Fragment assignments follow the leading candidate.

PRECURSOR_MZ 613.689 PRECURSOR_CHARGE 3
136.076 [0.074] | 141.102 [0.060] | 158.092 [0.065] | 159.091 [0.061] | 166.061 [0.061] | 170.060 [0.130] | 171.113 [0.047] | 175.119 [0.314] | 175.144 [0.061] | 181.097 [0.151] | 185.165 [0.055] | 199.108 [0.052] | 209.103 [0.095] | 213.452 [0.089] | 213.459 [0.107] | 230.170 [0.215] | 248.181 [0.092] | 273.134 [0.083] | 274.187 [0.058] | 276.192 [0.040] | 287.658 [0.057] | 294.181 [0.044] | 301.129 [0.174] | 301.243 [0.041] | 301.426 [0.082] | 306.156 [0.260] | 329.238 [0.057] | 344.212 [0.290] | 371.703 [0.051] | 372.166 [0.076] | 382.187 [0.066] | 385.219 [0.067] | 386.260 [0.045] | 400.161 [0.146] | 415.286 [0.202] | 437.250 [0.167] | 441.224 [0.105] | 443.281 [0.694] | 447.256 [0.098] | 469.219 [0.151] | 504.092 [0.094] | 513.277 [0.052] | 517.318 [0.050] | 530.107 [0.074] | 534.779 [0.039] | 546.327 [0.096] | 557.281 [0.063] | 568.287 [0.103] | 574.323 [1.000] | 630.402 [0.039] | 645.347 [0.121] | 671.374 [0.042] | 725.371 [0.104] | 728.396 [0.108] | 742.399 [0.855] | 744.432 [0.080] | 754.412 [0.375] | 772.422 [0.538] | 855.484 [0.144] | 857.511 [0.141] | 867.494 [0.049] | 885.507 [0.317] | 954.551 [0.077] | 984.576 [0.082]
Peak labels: y(1) = 175.119, y(2) = 274.187, y(3) = 437.250, y(4)(2+) = 287.658, y(5) = 645.347, y(6) = 742.399, y(6)(2+) = 371.703, y(7) = 855.484, y(8) = 954.551, b(1) = 344.212, b(2) = 443.281, b(3) = 574.323, b(4) = 671.374, b(5) = 772.422, b(6) = 885.507, b(7) = 984.576, y(1)-NH3 = 158.092, y(4)-NH3 = 557.281, y(6)-NH3 = 725.371, b(5)-H2O = 754.412, b(6)-H2O = 867.494, a(2) = 415.286, a(3) = 546.327, a(5) = 744.432, a(6) = 857.511, internal PT-CO = 171.113, internal PT-H2O = 181.097, internal PT = 199.108, internal AH = 209.103, internal HY-CO = 273.134, internal HY = 301.129, internal PAH = 306.156, internal AHY = 372.166, internal PAHY = 469.219, internal PAHYV = 568.287, immonium Y = 136.076, whole tag = 230.170
ID: [+229.1629]-NVMPTLVIPAHYVR (prob. 0.99)
Modifications: a TMT 6/10/11-plex tag on the N-terminus
Molecular formula: C82[13C]4H140N21[15N]O20S
Calculated mass: 1838.0440 Da
Share of listed intensity explained: 79%
Source protein: Protein FAM171A2 (Fam171a2, A2A699)
Location: 534-547
Residues whose order the peaks leave open: none

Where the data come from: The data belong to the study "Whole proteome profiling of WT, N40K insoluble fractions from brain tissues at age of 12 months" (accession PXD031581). Sample species: Mus musculus. Insoluble proteome of hippocampus from 12-month-old wild-type and N40K transgenic mice (splicing-related Alzheimer's disease model) was profiled to find protein changes in insoluble fractions. Samples were TMT-multiplexed and fractionated by basic pH reverse-phase chromatography before LC-MS/MS. Digest: trypsin. Instrument used: Q Exactive HF. Fragmentation used: HCD.